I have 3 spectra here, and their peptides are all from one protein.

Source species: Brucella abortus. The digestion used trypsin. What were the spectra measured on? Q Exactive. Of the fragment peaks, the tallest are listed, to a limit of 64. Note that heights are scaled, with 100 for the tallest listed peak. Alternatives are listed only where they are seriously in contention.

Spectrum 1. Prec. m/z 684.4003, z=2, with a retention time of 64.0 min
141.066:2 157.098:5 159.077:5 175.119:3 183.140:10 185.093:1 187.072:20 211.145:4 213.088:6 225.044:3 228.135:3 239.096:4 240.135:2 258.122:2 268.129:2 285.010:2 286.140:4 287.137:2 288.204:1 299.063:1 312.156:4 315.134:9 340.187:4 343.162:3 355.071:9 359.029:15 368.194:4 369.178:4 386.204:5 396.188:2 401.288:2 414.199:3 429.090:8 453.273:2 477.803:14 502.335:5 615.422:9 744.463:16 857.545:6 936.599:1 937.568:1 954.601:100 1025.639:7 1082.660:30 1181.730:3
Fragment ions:
y8 954.601
y10 1082.660
b2 187.072
y6 744.463
y8^2 477.803
y5 615.422
y9 1025.639
y7 857.545
a2 159.077
a5 386.204
int VG 157.098
y4 502.335
b3 286.140
int PI 211.145
int PIE 340.187
y1 175.119
y11 1181.730
b4 343.162
b5 414.199
int VGA 228.135
b5-18 396.188
y3 401.288
b3-18 268.129
int PIEL 453.273
y8-17 937.568
y2 288.204
y8-18 936.599
Possible peptides:
1) GEVGAPIELTILR 99%

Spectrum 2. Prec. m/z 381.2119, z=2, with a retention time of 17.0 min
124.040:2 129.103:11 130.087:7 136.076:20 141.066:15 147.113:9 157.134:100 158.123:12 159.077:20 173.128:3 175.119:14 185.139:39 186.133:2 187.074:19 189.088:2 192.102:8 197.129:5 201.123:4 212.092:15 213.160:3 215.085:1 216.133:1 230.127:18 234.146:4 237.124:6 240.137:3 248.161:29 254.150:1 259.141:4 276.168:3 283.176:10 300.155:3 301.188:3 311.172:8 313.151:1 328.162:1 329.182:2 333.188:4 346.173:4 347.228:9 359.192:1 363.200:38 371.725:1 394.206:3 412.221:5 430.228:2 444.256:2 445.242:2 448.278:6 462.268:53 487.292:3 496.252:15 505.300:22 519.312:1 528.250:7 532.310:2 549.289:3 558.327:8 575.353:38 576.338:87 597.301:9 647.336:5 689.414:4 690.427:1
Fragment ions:
y4 462.268
y5 575.353
y3 363.200
a2 159.077
b2 187.074
y1 175.119
y5-17 558.327
y2-17 259.141
y3-17 346.173
y2 276.168
b3 300.155
y4-18 444.256
y4-17 445.242
Possible peptides:
1) GEIVSTR 99%

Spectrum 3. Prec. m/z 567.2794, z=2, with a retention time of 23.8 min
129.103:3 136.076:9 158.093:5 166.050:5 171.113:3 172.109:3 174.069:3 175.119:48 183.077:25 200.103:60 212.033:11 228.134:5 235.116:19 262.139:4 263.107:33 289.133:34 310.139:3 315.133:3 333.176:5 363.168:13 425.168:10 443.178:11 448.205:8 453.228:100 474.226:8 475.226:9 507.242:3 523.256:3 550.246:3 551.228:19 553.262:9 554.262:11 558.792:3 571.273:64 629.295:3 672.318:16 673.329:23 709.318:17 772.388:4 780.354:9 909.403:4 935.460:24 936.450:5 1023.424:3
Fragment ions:
y5 571.273
b2 200.103
b2-17 183.077
y6 672.318
b3 363.168
int PPDD 425.168
immonium Y 136.076
y5-18 553.262
y4 474.226
y2 262.139
int PPD 310.139
y1-18 129.103
a2 172.109
Possible peptides:
1) AQYVTPPDDK 99%

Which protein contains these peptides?
Carboxyl-terminal protease (BruAb1_1816, Q57B53).

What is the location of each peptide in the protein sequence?
AQYVTPPDDK (55-64), GEVGAPIELTILR (159-171), GEIVSTR (261-267).

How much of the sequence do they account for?
Coverage by residue: 30 of 442 (7%).